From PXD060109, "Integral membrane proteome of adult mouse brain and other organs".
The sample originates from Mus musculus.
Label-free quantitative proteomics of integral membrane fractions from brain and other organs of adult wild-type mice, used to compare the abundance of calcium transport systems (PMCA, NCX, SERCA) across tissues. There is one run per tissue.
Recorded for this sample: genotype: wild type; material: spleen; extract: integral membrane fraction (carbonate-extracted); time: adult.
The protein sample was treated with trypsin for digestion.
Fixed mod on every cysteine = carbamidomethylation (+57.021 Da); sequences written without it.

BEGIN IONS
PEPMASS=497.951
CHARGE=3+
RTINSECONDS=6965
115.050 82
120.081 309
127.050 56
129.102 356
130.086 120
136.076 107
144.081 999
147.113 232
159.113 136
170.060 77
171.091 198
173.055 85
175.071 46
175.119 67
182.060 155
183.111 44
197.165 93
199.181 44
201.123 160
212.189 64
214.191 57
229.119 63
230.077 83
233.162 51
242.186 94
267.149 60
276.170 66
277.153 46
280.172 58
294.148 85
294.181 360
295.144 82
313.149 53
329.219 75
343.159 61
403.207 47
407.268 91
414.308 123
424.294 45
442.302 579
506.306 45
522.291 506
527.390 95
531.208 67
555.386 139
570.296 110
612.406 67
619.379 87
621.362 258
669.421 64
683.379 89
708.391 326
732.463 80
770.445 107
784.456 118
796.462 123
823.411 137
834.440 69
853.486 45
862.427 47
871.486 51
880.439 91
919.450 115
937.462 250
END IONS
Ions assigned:
147.11 → y1
294.18 → y2
407.27 → y3
522.29 → y4
621.36 → y5
708.39 → y6
823.41 → y7
880.44 → y8
937.46 → y9
242.19 → b2
329.22 → b3
442.30 → b4
555.39 → b5
612.41 → b6
784.46 → b8
871.49 → b9
129.10 → y1-H2O
130.09 → y1-NH3
276.17 → y2-H2O
277.15 → y2-NH3
403.21 → y7-H2O 2+
862.43 → y8-H2O
919.45 → y9-H2O
424.29 → b4-H2O
853.49 → b9-H2O
214.19 → a2
414.31 → a4
527.39 → a5
115.05 → int. GG
173.06 → int. GD
183.11 → int. LS-H2O
201.12 → int. LS
229.12 → int. DI
230.08 → int. GGD
343.16 → int. LGGD
120.08 → immonium F
Likeliest peptide: KLSLLGGDSVDIFK [99%]
PTMs: none | Calculated monoisotopic mass: 1490.8344 Da | Intensity explained: 62% | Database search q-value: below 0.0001 | Species: Mus musculus | Measured neutral mass: 1490.831 Da